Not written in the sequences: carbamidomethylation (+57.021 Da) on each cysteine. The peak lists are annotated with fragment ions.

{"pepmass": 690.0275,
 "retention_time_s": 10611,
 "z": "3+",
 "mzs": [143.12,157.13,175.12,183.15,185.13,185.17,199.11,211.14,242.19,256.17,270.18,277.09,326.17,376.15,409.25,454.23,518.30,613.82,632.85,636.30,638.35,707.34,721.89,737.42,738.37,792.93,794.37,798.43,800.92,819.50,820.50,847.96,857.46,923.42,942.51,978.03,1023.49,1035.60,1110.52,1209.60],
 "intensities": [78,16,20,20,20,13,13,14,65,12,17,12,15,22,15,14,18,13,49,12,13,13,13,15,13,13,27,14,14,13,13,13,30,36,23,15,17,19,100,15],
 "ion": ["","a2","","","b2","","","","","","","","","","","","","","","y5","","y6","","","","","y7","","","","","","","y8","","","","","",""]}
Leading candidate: LAPTPLPLDQVESAESLCK, probability 0.90
Mass error: +2.3 ppm
Matched intensity: 14%
Backbone bonds with an ion: 5 of 18
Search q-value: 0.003
Neutral mass: 2067.061 Da

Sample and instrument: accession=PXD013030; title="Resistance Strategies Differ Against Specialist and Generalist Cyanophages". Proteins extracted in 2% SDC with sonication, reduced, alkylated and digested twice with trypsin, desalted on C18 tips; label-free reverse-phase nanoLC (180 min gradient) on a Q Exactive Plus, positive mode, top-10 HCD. Sample conditions: organism: Synechococcus; treatment: cyanophage infection. The digesting enzyme was trypsin. Precursors were fragmented using HCD.